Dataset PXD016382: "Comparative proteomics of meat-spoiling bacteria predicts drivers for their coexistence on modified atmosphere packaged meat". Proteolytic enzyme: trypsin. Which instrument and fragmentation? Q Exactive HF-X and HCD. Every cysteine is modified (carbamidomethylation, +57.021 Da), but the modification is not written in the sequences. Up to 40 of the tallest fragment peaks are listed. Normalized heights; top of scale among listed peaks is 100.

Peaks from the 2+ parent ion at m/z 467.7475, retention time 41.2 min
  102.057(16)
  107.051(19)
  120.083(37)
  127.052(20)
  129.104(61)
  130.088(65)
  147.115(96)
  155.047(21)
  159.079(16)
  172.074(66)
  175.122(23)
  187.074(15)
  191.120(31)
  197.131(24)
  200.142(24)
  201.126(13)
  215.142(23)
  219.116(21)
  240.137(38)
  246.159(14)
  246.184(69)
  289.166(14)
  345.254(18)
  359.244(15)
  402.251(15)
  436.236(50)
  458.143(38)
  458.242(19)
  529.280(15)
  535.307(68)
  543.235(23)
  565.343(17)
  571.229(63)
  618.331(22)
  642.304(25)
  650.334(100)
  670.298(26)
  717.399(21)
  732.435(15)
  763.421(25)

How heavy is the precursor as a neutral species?
933.480 Da. Working: subtract the proton mass 1.00728 from the m/z, then multiply by 2.

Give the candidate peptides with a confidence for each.
GNIDVFNR - 99%

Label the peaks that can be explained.
650.334 [y5], 535.307 [y4], 172.074 [b2], 436.236 [y3], 120.083 [imm F], 763.421 [y6], 175.122 [y1], 155.047 [b2-17], 289.166 [y2]

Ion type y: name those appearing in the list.
y1, y2, y3, y4, y5 and y6.

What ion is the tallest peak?
m/z 650.334 is identified as y5, representing the last 5 residues (DVFNR), charge 1+.